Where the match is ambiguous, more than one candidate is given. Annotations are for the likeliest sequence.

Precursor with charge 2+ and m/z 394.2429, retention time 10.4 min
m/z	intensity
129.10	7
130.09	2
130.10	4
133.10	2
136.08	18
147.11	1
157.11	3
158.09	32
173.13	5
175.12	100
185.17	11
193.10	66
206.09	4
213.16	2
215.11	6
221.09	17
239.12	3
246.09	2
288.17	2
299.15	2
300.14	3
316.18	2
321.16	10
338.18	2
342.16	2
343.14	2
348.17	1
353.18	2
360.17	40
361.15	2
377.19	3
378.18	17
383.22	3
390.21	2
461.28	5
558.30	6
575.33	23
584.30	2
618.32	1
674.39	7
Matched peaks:
y1: 175.12
y4: 461.28
y5: 575.33
y5 2+: 288.17
y6: 674.39
b2: 213.16
y1-H2O: 157.11
y1-NH3: 158.09
y5-NH3: 558.30
a2: 185.17
Proposed sequence: IVNGTKR (strong, 95%)
PTMs: none | Formula: C33H62N12O10 | Error: +0.1 ppm | Backbone bonds with an ion: 4 of 6 | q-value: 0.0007 | Protein match: Telomere-associated protein RIF1 (RIF1, Q5UIP0) | Residues: 1280-1286 | Organism: Homo sapiens | Order not shown by the fragments: G4-K6

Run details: Derived from Homo sapiens. Conditions of this sample: strain: HEK293T; material: cells; genotype: SFB tag knock-in at endogenous RIF1 N-terminus; treatment: bait: SFB-RIF1; extract: soluble fraction, tandem affinity purification. Digestion was done with trypsin. Spectra were acquired by HCD fragmentation; the instrument was Q Exactive HF.